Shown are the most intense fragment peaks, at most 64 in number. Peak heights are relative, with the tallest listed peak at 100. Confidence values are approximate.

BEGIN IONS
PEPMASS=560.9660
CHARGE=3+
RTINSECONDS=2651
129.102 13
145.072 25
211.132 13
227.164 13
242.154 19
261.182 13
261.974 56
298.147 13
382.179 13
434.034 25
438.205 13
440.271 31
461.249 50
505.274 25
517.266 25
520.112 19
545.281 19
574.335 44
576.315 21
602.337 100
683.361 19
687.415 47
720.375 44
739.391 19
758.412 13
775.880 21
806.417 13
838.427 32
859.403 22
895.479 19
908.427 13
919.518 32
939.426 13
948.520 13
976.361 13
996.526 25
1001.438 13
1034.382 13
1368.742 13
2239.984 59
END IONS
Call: LQASWVTHGVPPGFGK
ID confidence: strong
Modified residues: none
Calculated mass: 1679.8784 Da
Precursor mass error: -1.3 ppm
Measured neutral mass: 1679.876 Da
Ions assigned: {"129.102": "y1-18", "242.154": "b2", "505.274": "y5", "602.337": "y6", "720.375": "y14^2+", "739.391": "b14^2+", "758.412": "y8", "775.880": "y15-17^2+", "895.479": "y9", "996.526": "y10"}

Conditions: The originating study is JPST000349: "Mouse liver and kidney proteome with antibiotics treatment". Organism of origin: Mus musculus. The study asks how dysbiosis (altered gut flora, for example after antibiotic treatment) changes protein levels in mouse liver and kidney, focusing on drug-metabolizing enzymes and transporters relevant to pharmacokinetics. Proteins were cut into peptides with trypsin. Mass spectrometer used: TripleTOF 5600.